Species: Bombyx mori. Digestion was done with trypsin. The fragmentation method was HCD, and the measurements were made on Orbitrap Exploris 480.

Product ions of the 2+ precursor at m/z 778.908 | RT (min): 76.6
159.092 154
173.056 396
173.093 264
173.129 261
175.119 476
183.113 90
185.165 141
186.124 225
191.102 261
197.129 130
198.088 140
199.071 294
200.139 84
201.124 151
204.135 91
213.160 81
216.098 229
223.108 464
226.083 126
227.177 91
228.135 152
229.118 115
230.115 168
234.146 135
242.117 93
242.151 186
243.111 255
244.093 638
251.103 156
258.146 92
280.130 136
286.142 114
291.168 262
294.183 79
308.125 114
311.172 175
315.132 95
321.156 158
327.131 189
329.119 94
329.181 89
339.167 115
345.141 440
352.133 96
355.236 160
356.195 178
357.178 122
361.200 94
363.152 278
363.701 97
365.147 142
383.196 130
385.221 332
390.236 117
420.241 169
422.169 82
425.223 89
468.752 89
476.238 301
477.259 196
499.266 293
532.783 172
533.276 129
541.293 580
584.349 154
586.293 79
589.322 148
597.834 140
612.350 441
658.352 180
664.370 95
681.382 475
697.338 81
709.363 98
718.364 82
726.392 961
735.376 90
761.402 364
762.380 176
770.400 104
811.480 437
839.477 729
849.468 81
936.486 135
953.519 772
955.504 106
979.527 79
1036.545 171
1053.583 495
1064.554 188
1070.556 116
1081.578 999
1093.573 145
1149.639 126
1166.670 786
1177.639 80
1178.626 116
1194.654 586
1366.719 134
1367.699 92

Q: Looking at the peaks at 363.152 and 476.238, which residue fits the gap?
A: The observed gap, 113.086, agrees with the residue mass of leucine or isoleucine (L/I), 113.084.

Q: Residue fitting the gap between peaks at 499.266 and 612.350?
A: The two peaks differ by 113.084; this matches leucine or isoleucine (L/I), residue mass 113.084.

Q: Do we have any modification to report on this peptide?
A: Yes. Reportable: deamidation on N11.

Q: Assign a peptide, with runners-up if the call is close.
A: {"RIDNLNLNQLN(deam)GAT": 0.98}

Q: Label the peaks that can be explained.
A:
173.06  int N(deam)G
173.09  y2-H2O
191.10  y2
200.14  int NL-CO
201.12  int ID-CO
228.14  int NL
229.12  int ID
230.12  y3-H2O
242.15  int QL
243.11  int NQ
244.09  int N(deam)GA
286.14  int LN(deam)G
345.14  y4-H2O
356.20  int LNQ
357.18  int QLN(deam)
363.15  y4
385.22  b3
420.24  b7²⁺
468.75  b8-NH3²⁺
476.24  y5
477.26  b8²⁺
499.27  b4
532.78  b9-NH3²⁺
541.29  b9²⁺
584.35  a5
589.32  b10-NH3²⁺
597.83  b10²⁺
612.35  b5
709.36  b6-NH3
726.39  b6
770.40  parent-NH3²⁺
811.48  a7
839.48  b7
936.49  b8-NH3
953.52  b8
1053.58  a9
1064.55  b9-NH3
1081.58  b9
1166.67  a10
1177.64  b10-NH3
1194.65  b10
1366.72  b12

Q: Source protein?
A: histidine--tRNA ligase (A0A8R2M283), residues 590 to 603 (shared; other genes: 2).

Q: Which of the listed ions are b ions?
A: b3, b4, b5, b6, b7, b8, b9, b10 and b12.

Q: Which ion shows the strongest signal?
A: The signal at m/z 1081.578 corresponds to b9, namely the first 9 residues (RIDNLNLNQ), charge 1+.